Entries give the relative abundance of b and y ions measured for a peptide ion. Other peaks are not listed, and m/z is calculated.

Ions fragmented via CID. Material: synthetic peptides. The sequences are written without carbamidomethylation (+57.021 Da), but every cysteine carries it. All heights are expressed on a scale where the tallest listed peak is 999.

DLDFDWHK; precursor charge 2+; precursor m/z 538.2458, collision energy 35
mz:229.118 ab:240 [b2]
mz:284.172 ab:40 [y2]
mz:344.145 ab:270 [b3]
mz:366.677 ab:70 [y5^2]
mz:424.190 ab:480 [y6^2]
mz:470.251 ab:220 [y3]
mz:480.732 ab:539 [y7^2]
mz:491.214 ab:30 [b4]
mz:585.278 ab:240 [y4]
mz:606.241 ab:80 [b5]
mz:732.346 ab:519 [y5]
mz:792.320 ab:40 [b6]
mz:847.373 ab:999 [y6]
mz:929.379 ab:150 [b7]

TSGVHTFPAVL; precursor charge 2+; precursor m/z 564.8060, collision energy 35
mz:231.170 ab:40 [y2]
mz:302.207 ab:10 [y3]
mz:399.260 ab:80 [y4]
mz:449.725 ab:70 [b9^2]
mz:482.236 ab:20 [b5]
mz:499.259 ab:999 [b10^2]
mz:546.329 ab:60 [y5]
mz:730.352 ab:90 [b7]
mz:898.442 ab:200 [b9]
mz:997.510 ab:100 [b10]

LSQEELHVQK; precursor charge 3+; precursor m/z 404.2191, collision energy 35
mz:147.113 ab:10 [y1]
mz:201.123 ab:150 [b2]
mz:256.153 ab:10 [y4^2]
mz:275.171 ab:20 [y2]
mz:312.695 ab:110 [y5^2]
mz:329.182 ab:20 [b3]
mz:374.240 ab:20 [y3]
mz:377.216 ab:20 [y6^2]
mz:441.738 ab:120 [y7^2]
mz:458.225 ab:10 [b4]
mz:505.767 ab:629 [y8^2]
mz:511.299 ab:20 [y4]
mz:532.772 ab:20 [b9^2]
mz:549.283 ab:999 [y9^2]
mz:587.267 ab:20 [b5]
mz:624.383 ab:10 [y5]

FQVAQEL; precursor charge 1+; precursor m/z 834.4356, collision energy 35
mz:261.145 ab:20 [y2]
mz:276.134 ab:100 [b2]
mz:375.203 ab:100 [b3]
mz:389.203 ab:100 [y3]
mz:446.240 ab:120 [b4]
mz:460.240 ab:110 [y4]
mz:559.309 ab:280 [y5]
mz:574.298 ab:440 [b5]
mz:687.367 ab:10 [y6]
mz:703.341 ab:999 [b6]